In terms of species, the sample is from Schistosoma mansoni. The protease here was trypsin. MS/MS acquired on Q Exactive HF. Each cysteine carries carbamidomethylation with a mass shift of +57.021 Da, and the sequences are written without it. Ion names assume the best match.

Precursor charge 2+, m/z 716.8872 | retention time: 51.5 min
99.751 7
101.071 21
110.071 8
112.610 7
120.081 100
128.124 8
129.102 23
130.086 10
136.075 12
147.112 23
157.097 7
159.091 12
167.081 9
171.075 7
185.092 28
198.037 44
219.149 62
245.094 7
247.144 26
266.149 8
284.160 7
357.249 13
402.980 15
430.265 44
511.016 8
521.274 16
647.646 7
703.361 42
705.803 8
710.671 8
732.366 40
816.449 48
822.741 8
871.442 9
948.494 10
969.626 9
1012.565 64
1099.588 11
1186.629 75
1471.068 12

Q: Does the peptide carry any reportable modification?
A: No.

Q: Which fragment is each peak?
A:
* 120.08 = F immonium
* 1186.63 = y12
* 1012.57 = y10
* 219.15 = a2
* 816.45 = y8
* 703.36 = y7
* 185.09 = SP internal
* 247.14 = b2
* 129.10 = y1-H2O
* 147.11 = y1
* 357.25 = y3
* 1099.59 = y11
* 130.09 = y1-NH3
* 167.08 = SP-H2O internal
* 266.15 = SPV-H2O internal
* 284.16 = SPV internal
* 157.10 = SP-CO internal

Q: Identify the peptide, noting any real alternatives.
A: FVSSPVLSDGSPLK - 0.99

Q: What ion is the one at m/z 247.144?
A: The ion observed at m/z 247.144 is b2. It represents the first 2 residues (FV), charge 1+.

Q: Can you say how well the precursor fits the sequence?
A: Calculation gives m/z 716.8877, hence an error of -0.8 ppm.